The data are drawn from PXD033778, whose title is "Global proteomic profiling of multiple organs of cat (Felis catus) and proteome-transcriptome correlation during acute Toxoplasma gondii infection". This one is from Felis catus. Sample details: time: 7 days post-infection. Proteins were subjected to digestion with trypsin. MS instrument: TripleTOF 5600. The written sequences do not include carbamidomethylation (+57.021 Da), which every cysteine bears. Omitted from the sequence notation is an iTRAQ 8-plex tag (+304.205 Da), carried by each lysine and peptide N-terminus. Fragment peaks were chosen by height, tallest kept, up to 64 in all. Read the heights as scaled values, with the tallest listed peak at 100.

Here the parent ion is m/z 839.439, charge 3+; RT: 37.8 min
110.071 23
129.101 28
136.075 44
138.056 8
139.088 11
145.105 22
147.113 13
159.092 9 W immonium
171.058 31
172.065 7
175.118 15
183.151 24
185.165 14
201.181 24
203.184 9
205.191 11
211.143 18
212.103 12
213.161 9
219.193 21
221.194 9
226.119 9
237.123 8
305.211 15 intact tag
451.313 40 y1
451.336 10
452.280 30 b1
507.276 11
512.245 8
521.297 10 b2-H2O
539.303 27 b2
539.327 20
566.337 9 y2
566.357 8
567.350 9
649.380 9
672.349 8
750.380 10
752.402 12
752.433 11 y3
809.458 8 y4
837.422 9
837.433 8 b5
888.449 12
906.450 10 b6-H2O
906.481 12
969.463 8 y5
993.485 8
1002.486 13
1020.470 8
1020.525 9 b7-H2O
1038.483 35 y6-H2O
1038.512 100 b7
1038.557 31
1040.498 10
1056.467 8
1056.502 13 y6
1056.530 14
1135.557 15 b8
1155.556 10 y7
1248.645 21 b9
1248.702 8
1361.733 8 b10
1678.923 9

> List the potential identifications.
FSPNSSNPIIVSCGWDK (firm, 99%)

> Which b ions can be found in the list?
b1, b2, b5, b7, b8, b9 and b10.

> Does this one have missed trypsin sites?
Missed sites: 0.